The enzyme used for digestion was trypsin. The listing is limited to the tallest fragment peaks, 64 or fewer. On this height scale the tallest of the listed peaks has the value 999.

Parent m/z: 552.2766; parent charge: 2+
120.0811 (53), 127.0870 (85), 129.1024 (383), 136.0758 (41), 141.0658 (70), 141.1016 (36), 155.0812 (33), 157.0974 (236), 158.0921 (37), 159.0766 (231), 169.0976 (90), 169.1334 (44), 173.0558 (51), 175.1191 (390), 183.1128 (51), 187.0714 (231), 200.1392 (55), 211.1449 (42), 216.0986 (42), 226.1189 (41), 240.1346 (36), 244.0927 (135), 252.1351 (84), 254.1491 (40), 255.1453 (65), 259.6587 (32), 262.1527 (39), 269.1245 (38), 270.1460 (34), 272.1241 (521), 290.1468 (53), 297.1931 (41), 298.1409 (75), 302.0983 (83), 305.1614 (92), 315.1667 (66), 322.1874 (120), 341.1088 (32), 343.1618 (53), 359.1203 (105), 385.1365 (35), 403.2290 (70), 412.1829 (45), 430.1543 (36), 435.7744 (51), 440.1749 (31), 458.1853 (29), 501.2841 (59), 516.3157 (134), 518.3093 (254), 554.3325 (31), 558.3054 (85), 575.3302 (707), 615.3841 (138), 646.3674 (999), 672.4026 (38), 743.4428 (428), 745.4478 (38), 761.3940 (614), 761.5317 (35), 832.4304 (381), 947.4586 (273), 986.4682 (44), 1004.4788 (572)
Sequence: VGDADAGPVFR - high, 99%
Modified residues: none
Elemental formula: C48H74N14O16
Precursor error: -1.9 ppm
Matched intensity: 77%
Bonds covered: 9 of 10
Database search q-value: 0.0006
Order not shown by the fragments: P8-V9
Annotated peaks: 646.3674 -> y6 | 575.3302 -> y5 | 761.3940 -> y7 | 1004.4788 -> y10 | 272.1241 -> b3 | 175.1191 -> y1 | 129.1024 -> a2 | 832.4304 -> y8 | 947.4586 -> y9 | 518.3093 -> y4 | 157.0974 -> b2 | 159.0766 -> internal-DA-CO | 187.0714 -> internal-DA | 244.0927 -> internal-GDA | 322.1874 -> y2 | 359.1203 -> internal-GDAD | 305.1614 -> y2-NH3 | 127.0870 -> internal-GP-CO | 558.3054 -> y5-NH3 | 302.0983 -> internal-DAD | 315.1667 -> a4 | 501.2841 -> y4-NH3 | 343.1618 -> b4 | 120.0811 -> immonium F | 173.0558 -> internal-GD | 986.4682 -> y10-H2O | 226.1189 -> internal-AGP | 254.1491 -> internal-GPV | 158.0921 -> y1-NH3 | 155.0812 -> internal-GP | 440.1749 -> b5-H2O | 458.1853 -> b5